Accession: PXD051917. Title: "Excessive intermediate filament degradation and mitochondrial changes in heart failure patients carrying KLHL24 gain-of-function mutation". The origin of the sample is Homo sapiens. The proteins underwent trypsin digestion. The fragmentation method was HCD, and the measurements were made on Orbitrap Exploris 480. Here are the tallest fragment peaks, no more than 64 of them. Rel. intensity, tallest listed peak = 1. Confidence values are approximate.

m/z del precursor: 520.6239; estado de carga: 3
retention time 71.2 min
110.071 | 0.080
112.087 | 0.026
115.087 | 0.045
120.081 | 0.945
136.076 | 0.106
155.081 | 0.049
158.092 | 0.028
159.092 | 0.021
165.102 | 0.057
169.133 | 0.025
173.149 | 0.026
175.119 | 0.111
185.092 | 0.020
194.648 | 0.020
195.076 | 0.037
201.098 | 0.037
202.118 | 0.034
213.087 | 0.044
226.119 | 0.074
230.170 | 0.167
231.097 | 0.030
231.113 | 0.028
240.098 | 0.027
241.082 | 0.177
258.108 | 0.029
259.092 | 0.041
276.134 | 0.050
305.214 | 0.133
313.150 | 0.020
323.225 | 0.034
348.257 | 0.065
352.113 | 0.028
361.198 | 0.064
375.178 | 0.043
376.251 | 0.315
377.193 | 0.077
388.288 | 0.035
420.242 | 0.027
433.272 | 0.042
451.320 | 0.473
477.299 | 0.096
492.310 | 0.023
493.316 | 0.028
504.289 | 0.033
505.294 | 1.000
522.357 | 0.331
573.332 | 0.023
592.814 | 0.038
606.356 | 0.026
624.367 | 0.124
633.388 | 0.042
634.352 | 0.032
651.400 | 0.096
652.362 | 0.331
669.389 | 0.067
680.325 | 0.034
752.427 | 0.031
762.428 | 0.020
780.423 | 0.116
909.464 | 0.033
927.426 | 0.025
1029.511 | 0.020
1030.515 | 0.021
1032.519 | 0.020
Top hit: (+304.21)-AEFQEEAK(+304.21), high, 99%
Elemental formula: C57[13C]14H112N12[15N]4O22; Precursor error: +0.7 ppm; Matched intensity: 73%; Backbone bonds with an ion: 7 of 7; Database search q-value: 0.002; Source protein: Desmoplakin (DSP, P15924); Location: 1332-1339; Organism: Homo sapiens; Observed mass: 1558.850 Da; Order not shown by the fragments: none
Annotation:
mz,ion
451.320,y1
522.357,y2
651.400,y3
592.814,y7 2+
376.251,b1
505.294,b2
652.362,b3
780.423,b4
909.464,b5
633.388,y3-H2O
762.428,y4-H2O
634.352,b3-H2O
348.257,a1
477.299,a2
624.367,a3
752.427,a4
231.097,int(EE-CO)
240.098,int(QE-H2O)
241.082,int(EE-H2O)
258.108,int(QE)
259.092,int(EE)
276.134,int(FQ)
120.081,F immonium
305.214,cleaved tag